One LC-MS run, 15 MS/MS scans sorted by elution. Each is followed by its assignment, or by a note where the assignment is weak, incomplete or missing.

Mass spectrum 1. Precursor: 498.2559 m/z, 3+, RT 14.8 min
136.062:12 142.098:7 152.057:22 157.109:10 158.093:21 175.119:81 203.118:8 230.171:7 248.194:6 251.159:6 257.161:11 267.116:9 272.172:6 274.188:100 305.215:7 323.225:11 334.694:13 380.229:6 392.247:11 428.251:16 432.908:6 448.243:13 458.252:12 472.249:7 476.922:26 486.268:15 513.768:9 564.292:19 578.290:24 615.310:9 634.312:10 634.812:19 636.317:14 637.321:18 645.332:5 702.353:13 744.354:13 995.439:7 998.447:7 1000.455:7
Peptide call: (+304.21)-SHREEM(+15.99)EVR
Chance of being right: 60%
Labelled peaks: 175.119: y1+; 274.188: y2+; 392.247: b1+; 472.249: b5++; 157.109: y1-H2O+; 158.093: y1-NH3+; 257.161: y2-NH3+; 486.268: y4-CH4SO+; 615.310: y5-CH4SO+; 744.354: y6-CH4SO+; 334.694: b3-NH3++; 476.922: precursor-CH4SO+++; 305.215: tag ion

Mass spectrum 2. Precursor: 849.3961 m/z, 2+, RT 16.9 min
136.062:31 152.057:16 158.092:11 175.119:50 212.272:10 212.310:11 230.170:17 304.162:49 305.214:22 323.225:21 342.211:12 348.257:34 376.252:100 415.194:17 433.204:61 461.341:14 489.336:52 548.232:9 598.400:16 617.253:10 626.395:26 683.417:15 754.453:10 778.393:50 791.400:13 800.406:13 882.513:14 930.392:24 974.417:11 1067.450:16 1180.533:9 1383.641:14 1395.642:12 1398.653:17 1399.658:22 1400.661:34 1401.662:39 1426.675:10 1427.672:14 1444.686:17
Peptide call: (+304.21)-ALHGAQTS(+79.97)DEER
Chance of being right: 95%
Mods: a TMTpro tag on the N-terminus and phosphorylation on S8; Precursor error: +2.0 ppm
Labelled peaks: 175.119: y1+; 304.162: y2+; 433.204: y3+; 548.232: y4+; 376.252: b1+; 489.336: b2+; 626.395: b3+; 683.417: b4+; 754.453: b5+; 882.513: b6+; 158.092: y1-NH3+; 415.194: y3-H2O+; 617.253: y5-H3PO4+; 974.417: y9-H3PO4+; 348.257: a1+; 461.341: a2+; 598.400: a3+; 800.406: precursor-H3PO4++; 305.214: tag ion

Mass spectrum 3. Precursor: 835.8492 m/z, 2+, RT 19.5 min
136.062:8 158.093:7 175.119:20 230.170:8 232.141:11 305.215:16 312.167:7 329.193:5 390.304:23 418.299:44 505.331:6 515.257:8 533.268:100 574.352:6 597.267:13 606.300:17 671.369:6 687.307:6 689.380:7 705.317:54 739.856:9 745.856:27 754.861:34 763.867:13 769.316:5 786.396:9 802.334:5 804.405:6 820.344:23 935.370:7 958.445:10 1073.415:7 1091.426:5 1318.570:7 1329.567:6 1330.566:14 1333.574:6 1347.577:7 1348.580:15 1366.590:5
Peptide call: (+304.21)-LSS(+79.97)DDGDSSTM(+15.99)R
Chance of being right: 99%
Mods: a TMTpro tag on the N-terminus, phosphorylation on S3 and oxidation on M11; Precursor error: +0.7 ppm
Labelled peaks: 175.119: y1+; 597.267: y5+; 769.316: y7+; 418.299: b1+; 505.331: b2+; 158.093: y1-NH3+; 533.268: y5-CH4SO+; 705.317: y7-CH4SO+; 820.344: y8-CH4SO+; 935.370: y9-CH4SO+; 574.352: b3-H3PO4+; 689.380: b4-H3PO4+; 804.405: b5-H3PO4+; 390.304: a1+; 305.215: tag ion

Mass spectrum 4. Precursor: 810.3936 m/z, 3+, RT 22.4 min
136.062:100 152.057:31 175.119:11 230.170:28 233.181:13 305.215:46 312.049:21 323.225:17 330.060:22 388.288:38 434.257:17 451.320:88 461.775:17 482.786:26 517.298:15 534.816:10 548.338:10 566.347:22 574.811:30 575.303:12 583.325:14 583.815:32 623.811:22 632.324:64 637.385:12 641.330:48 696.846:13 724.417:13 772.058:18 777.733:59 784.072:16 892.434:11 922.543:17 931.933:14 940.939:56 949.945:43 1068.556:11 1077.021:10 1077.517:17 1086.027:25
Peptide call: (+304.21)-ERFARS(+79.97)DDEQSSADK(+304.21)
Chance of being right: 98%
Mods: a TMTpro tag on the N-terminus, phosphorylation on S6 and a TMTpro tag on K15; Precursor error: +3.0 ppm
Labelled peaks: 451.320: y1+; 566.347: y2+; 637.385: y3+; 724.417: y4+; 1068.556: y7+; 434.257: b1+; 482.786: b5++; 548.338: y2-H2O+; 517.298: b6-H3PO4++; 574.811: b7-H3PO4++; 632.324: b8-H3PO4++; 696.846: b9-H3PO4++; 940.939: b14-H3PO4++; 777.733: precursor-H3PO4+++; 305.215: tag ion

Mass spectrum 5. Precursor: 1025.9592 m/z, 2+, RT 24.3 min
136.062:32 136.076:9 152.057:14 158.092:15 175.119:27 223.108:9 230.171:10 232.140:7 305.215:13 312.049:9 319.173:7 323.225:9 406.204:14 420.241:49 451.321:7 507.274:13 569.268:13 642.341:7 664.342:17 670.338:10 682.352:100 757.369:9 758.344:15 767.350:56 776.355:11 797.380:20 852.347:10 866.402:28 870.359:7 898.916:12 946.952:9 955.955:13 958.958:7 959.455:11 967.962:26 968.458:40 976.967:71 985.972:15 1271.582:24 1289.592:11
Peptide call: (+304.21)-DSYSSSRS(+79.97)DLYSSGR
Chance of being right: 75%
Competing matches: (+304.21)-DSYSS(+79.97)SRSDLYSSGR (confidence 10%); (+304.21)-DSYSSS(+79.97)RSDLYSSGR (confidence 10%)
Localization is not certain.
Labelled peaks (first sequence): 175.119: y1+; 232.140: y2+; 319.173: y3+; 406.204: y4+; 569.268: y5+; 682.352: y6+; 797.380: y7+; 420.241: b1+; 507.274: b2+; 670.338: b3+; 757.369: b4+; 158.092: y1-NH3+; 664.342: y6-H2O+; 866.402: y8-H3PO4+; 767.350: y14-H3PO4++; 1271.582: b9-H3PO4+; 642.341: a3+; 976.967: precursor-H3PO4++; 136.076: imm. Y; 305.215: tag ion

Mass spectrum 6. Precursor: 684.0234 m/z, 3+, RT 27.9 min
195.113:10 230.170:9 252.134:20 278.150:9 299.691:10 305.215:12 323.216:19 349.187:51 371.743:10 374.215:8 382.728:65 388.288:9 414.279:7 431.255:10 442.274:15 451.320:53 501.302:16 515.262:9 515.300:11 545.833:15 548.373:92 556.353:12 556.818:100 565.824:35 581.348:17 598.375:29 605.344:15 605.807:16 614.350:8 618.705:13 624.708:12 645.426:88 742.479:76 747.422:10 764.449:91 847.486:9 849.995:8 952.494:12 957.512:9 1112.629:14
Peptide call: unassigned

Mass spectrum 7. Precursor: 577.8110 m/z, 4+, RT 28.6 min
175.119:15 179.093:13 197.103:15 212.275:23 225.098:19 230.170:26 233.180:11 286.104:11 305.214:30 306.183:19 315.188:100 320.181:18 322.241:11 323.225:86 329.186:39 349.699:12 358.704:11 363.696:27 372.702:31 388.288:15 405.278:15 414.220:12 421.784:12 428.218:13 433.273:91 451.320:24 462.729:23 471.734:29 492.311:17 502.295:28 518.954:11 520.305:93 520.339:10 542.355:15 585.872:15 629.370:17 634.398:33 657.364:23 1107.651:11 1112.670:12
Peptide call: no reliable match

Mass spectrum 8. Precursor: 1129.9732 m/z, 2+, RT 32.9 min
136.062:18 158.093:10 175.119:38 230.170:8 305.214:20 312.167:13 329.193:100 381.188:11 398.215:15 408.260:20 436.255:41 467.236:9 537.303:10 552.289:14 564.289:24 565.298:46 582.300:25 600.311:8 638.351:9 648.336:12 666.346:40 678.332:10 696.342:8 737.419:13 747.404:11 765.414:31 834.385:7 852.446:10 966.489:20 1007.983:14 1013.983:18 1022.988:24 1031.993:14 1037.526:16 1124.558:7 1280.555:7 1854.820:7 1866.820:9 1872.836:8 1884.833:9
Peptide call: (+304.21)-METVSNASSSS(+79.97)NPSS(+79.97)PGR
Chance of being right: 35%
Competing matches: (+304.21)-METVSNASS(+79.97)SSNPSS(+79.97)PGR (confidence 30%); (+304.21)-METVSNASSS(+79.97)SNPSS(+79.97)PGR (confidence 30%)
Localization is not certain.
Labelled peaks (first sequence): 175.119: y1+; 329.193: y3+; 436.255: b1+; 565.298: b2+; 666.346: b3+; 765.414: b4+; 852.446: b5+; 966.489: b6+; 1037.526: b7+; 1124.558: b8+; 158.093: y1-NH3+; 312.167: y3-NH3+; 398.215: y4-H3PO4+; 582.300: y6-H3PO4+; 696.342: y7-H3PO4+; 648.336: b3-H2O+; 747.404: b4-H2O+; 408.260: a1+; 537.303: a2+; 638.351: a3+; 737.419: a4+; 305.214: tag ion

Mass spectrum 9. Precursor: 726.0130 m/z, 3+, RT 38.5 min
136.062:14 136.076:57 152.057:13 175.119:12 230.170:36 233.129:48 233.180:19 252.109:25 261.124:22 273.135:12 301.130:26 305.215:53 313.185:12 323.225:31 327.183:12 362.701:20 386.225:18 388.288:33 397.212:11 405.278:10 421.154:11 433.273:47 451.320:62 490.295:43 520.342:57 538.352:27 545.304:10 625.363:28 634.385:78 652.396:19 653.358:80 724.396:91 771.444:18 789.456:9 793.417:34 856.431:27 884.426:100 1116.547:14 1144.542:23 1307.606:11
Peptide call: (+304.21)-QGYAC(+57.02)PYYHNS(+79.97)K(+304.21)
Chance of being right: 98%
Mods: a TMTpro tag on the N-terminus, carbamidomethylation on C5, phosphorylation on S11 and a TMTpro tag on K12; Precursor error: +3.0 ppm
Labelled peaks: 451.320: y1+; 433.273: b1+; 490.295: b2+; 653.358: b3+; 724.396: b4+; 884.426: b5+; 1144.542: b7+; 1307.606: b8+; 520.342: y2-H3PO4+; 634.385: y3-H3PO4+; 771.444: y4-H3PO4+; 386.225: y4-H3PO4++; 405.278: a1+; 625.363: a3+; 856.431: a5+; 1116.547: a7+; 233.129: internal-PY-CO; 252.109: internal-HN; 261.124: internal-PY; 273.135: internal-YH-CO; 301.130: internal-YH; 421.154: internal-C(+57.02)PY; 136.076: imm. Y; 305.215: tag ion

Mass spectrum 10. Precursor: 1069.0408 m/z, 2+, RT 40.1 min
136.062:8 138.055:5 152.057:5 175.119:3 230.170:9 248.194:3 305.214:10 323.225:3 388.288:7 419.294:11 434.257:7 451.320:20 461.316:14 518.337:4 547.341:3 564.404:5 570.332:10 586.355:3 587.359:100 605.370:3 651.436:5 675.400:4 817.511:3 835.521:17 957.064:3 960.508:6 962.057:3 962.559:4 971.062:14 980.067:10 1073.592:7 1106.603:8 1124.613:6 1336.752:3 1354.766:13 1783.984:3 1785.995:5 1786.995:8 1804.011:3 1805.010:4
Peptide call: (+304.21)-RGS(+79.97)PPAAGGS(+79.97)PSSLK(+304.21)
Chance of being right: 80%
Competing matches: (+304.21)-RGS(+79.97)PPAAGGSPS(+79.97)SLK(+304.21) (confidence 10%); (+304.21)-RGSPPAAGGS(+79.97)PS(+79.97)SLK(+304.21) (confidence 10%)
Localization is not certain.
Labelled peaks (first sequence): 451.320: y1+; 564.404: y2+; 651.436: y3+; 835.521: y5+; 461.316: b1+; 518.337: b2+; 817.511: y5-H2O+; 1354.766: y12-H3PO4+; 587.359: b3-H3PO4+; 305.214: tag ion

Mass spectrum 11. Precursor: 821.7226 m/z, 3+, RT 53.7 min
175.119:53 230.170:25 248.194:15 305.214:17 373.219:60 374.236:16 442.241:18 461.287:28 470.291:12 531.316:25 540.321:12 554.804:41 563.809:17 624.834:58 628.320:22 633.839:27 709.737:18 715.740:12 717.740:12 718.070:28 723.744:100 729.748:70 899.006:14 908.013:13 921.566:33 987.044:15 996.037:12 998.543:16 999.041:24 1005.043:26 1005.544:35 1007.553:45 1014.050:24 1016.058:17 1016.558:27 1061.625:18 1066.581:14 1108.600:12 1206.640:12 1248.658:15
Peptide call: not identified

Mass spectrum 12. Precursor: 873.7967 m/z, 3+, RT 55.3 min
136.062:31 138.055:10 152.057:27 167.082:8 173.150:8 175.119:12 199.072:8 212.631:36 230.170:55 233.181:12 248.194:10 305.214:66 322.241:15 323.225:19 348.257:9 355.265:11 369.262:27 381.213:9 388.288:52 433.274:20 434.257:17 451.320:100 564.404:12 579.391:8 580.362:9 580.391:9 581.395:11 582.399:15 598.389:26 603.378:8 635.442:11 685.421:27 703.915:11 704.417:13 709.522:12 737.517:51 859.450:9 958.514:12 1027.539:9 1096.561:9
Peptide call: no reliable match

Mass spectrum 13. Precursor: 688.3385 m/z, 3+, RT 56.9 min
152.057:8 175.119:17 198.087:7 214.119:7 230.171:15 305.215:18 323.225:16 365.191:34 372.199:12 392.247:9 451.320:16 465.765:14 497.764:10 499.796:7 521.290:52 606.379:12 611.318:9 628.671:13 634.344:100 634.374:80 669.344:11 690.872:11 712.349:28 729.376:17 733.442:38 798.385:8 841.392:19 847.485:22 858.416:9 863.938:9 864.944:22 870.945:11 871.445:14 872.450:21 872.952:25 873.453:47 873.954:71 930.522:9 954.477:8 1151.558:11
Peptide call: (+304.21)-SEIVNM(+15.99)LEGSGRQS(+79.97)R
Chance of being right: 65%
Competing matches: (+304.21)-SEIVNM(+15.99)LEGS(+79.97)GRQSR (confidence 30%)
Localization is not certain.
Labelled peaks (first sequence): 175.119: y1+; 392.247: b1+; 521.290: b2+; 634.374: b3+; 733.442: b4+; 847.485: b5+; 372.199: y3-H3PO4+; 729.376: y7-H3PO4+; 365.191: y7-H3PO4++; 858.416: y8-H3PO4+; 930.522: b6-CH4SO+; 606.379: a3+; 305.215: tag ion

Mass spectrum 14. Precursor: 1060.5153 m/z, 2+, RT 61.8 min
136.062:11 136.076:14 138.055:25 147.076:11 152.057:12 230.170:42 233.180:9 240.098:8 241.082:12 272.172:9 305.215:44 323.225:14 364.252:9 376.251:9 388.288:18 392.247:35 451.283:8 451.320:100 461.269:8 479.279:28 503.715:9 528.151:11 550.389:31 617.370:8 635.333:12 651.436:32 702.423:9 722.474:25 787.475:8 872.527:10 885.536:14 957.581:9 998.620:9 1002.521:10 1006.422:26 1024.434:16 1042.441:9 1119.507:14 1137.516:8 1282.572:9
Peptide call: (+304.21)-SSSS(+79.97)C(+57.02)NDLYATVK(+304.21)
Chance of being right: 50%
Competing matches: (+304.21)-SSS(+79.97)SC(+57.02)NDLYATVK(+304.21) (confidence 45%)
Localization is not certain.
Labelled peaks (first sequence): 451.320: y1+; 550.389: y2+; 651.436: y3+; 722.474: y4+; 885.536: y5+; 998.620: y6+; 392.247: b1+; 479.279: b2+; 461.269: b2-H2O+; 635.333: b4-H3PO4+; 1024.434: b7-H3PO4+; 1137.516: b8-H3PO4+; 364.252: a1+; 451.283: a2+; 136.076: imm. Y; 305.215: tag ion

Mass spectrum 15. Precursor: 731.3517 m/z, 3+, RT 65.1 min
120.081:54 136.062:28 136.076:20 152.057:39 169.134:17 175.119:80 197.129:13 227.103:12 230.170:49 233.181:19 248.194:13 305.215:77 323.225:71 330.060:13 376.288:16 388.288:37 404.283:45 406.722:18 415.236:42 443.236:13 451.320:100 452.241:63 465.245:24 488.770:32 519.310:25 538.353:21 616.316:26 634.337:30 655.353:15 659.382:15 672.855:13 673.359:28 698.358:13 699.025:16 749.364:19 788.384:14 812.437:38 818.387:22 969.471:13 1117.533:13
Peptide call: no reliable match

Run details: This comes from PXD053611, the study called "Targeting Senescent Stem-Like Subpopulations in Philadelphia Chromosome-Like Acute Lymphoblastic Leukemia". Organism of origin: Mus musculus. The sample: run type: fraction series; material: leukemia cells from xenograft; health: CRLF2-rearranged Ph-like B-cell acute lymphoblastic leukemia; treatment: ruxolitinib in vivo; extract: TiO2 phosphopeptide enrichment; mixed channels: ruxolitinib 0, 3, 7, 28, 56 days in two xenograft models; fraction: 11. The proteins were cleaved with trypsin. MS instrument: Q Exactive HF | fragmentation: HCD.